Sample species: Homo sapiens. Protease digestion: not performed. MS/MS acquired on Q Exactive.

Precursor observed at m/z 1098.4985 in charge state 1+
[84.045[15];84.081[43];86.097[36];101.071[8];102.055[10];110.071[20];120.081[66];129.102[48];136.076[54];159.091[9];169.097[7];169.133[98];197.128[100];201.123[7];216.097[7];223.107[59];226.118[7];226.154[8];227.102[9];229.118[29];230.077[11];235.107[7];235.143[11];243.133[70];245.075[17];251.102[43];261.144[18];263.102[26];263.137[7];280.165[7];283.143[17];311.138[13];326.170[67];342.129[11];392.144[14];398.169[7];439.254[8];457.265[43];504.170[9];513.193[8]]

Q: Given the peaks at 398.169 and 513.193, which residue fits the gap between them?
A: Here the gap is 115.024, a match for aspartate (D) with its residue mass of 115.027.

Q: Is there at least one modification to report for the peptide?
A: Modifications to report: none.

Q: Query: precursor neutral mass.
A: In daltons, 1097.491, from (m/z − 1.00728) × 1.

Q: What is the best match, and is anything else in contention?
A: SYFDEPVEL
How sure: firm, 99%

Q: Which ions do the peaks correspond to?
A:
261.144: y2 +EL
457.265: y4 +PV
251.102: b2 +SY
398.169: b3 +F
513.193: b4 +D
243.133: y2-H2O
439.254: y4-H2O
223.107: a2
326.170: internal-EPV
342.129: internal-DEP
392.144: internal-FDE
84.045: imm(E-H2O)
86.097: imm(L/I)
102.055: imm(E)
120.081: imm(F)
136.076: imm(Y)

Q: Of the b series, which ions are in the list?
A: b2, b3 and b4.